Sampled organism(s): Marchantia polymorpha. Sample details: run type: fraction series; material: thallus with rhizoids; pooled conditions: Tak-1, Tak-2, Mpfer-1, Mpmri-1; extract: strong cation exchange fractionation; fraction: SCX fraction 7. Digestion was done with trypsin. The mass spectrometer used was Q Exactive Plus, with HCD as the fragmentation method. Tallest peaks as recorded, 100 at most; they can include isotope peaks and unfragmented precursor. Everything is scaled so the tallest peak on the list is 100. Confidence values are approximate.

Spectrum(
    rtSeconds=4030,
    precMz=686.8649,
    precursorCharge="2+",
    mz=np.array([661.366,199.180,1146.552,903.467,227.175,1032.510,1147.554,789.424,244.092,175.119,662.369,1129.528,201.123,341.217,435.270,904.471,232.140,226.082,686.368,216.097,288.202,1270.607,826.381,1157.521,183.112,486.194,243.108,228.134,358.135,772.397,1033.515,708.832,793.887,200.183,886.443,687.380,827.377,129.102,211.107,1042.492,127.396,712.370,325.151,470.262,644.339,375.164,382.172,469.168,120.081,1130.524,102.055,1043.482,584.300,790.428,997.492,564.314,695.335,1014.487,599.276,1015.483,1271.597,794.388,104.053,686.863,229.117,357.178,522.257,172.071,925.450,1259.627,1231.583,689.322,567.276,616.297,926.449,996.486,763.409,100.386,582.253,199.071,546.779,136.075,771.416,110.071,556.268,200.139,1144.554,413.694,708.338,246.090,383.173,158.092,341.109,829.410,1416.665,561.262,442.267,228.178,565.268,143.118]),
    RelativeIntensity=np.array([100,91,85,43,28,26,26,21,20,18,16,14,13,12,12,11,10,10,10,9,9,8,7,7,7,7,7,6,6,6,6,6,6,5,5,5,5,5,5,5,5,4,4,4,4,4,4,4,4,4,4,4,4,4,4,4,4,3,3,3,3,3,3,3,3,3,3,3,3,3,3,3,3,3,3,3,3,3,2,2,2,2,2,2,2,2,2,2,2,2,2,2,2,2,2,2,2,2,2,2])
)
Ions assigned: 102.055: E immonium; 120.081: F immonium; 158.092: y1-NH3; 175.119: y1; 199.180: a2; 200.139: int. IN-CO; 200.183: a2 isotope; 216.097: int. NE-CO; 226.082: int. NE-H2O; 227.175: b2; 228.134: int. IN; 228.178: b2 isotope; 243.108: int. NQ; 244.092: int. NE; 288.202: y2; 341.217: b3; 357.178: int. INE; 358.135: int. NEN; 435.270: y3; 442.267: a4; 470.262: b4; 486.194: int. NENQ; 564.314: y4; 565.268: y9-NH3 2+; 567.276: b5-NH3; 584.300: b5; 644.339: y5-NH3; 661.366: y5; 662.369: y5 isotope; 686.863: p 2+; 695.335: b6-NH3; 771.416: y6-H2O; 772.397: y6-NH3; 789.424: y6; 790.428: y6 isotope; 886.443: y7-NH3; 903.467: y7; 904.471: y7 isotope; 1032.510: y8; 1033.515: y8 isotope; 1129.528: y9-NH3; 1130.524: y9-NH3 isotope; 1146.552: y9; 1147.554: y9 isotope; 1259.627: y10
Rank 1: LINENQPEFLR
Chance of being right: 0.99
Modifications: none
Precursor error: +0.4 ppm
Intensity explained: 75%
Cleavages seen: 10 of 10
Neutral mass: 1371.715 Da
Stretches of unproven order: none
Apparently also in the isolation window: EVNGAGINASFAVHQDVDGR, 3+, precursor 686.00. Ions: 229.117: b2; 232.140: y2; 561.262: y5; 689.322: y6; 826.381: y7; 925.450: y8; 996.486: y9